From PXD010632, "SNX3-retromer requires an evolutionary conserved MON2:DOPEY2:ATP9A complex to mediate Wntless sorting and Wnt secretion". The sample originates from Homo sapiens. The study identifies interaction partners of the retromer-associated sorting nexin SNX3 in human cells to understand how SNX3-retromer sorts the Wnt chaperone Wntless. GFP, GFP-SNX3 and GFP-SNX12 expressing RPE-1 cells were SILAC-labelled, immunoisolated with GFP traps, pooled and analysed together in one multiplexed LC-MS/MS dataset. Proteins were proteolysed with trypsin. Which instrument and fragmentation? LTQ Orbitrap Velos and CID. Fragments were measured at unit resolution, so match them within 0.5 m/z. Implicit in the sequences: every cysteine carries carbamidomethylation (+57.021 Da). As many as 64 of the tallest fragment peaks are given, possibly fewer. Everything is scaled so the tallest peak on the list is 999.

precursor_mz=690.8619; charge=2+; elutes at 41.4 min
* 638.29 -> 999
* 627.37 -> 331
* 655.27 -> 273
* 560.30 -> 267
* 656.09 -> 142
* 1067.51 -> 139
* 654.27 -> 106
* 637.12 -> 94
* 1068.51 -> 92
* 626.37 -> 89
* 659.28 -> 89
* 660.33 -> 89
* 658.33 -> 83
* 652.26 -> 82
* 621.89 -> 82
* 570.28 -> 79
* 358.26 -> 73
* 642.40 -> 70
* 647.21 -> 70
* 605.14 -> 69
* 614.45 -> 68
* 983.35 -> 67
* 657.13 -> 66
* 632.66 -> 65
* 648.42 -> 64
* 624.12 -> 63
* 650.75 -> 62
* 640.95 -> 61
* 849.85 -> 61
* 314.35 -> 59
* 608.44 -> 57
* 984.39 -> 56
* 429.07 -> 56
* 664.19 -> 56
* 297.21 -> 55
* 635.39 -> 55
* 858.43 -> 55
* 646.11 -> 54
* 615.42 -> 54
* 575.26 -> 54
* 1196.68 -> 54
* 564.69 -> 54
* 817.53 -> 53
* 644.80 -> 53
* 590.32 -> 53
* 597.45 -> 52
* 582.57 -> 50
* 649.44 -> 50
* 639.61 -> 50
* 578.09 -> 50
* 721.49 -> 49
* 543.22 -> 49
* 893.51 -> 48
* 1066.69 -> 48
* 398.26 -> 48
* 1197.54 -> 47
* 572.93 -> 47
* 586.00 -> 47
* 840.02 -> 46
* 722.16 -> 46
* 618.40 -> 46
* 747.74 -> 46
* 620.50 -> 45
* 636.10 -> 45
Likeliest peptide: FR[+10.0083]PLNESEVNR[+10.0083]
Probability correct: 0.98
Calculated mass: 1379.7060 Da
Precursor error: +2.3 ppm
Intensity explained: 26%
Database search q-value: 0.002
Explained peaks:
b5: 638.29
y9: 1067.51
y9 iso1: 1068.51
b8: 983.35
b2-NH3: 297.21
b10: 1196.68
y3: 398.26
b10 iso1: 1197.54